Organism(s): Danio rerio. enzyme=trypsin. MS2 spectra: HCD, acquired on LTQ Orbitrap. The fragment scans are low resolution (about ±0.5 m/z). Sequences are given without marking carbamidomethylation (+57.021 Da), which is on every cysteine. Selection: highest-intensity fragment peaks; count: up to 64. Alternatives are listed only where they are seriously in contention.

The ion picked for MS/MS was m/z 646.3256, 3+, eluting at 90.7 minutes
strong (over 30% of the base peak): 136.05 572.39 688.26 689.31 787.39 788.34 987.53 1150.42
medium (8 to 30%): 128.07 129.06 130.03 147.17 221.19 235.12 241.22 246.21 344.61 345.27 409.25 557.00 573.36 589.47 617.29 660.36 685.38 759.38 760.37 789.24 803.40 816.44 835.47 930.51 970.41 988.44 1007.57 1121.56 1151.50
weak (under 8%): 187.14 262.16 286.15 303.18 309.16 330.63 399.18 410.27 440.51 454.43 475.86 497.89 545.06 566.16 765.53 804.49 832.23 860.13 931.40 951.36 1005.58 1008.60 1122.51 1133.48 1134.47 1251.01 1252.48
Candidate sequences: {"ERPAYAVYGNMLYYVK": "probable"}
Modifications: none
Precursor error: -0.2 ppm
Intensity explained: 75%
Cleavages seen: 12 of 15
Protein: Coatomer subunit alpha (copa, Q6DRK5)
Precursor neutral mass: 1935.955 Da
Annotated peaks: 147.17 -> y1; 246.21 -> y2; 409.25 -> y3; 572.39 -> y4; 685.38 -> y5; 816.44 -> y6; 930.51 -> y7; 987.53 -> y8; 1150.42 -> y9; 286.15 -> b2; 617.29 -> b5; 309.16 -> b5(2+); 688.26 -> b6; 344.61 -> b6(2+); 787.39 -> b7; 475.86 -> b8(2+); 1007.57 -> b9; 1121.56 -> b10; 1252.48 -> b11; 129.06 -> y1-H2O; 130.03 -> y1-NH3; 660.36 -> a6; 759.38 -> a7; 136.05 -> imm. Y; 410.27 -> y3+i; 573.36 -> y4+i; 689.31 -> b6+i; 788.34 -> b7+i; 931.40 -> y7+i; 988.44 -> y8+i; 1008.60 -> b9+i; 1122.51 -> b10+i; 1151.50 -> y9+i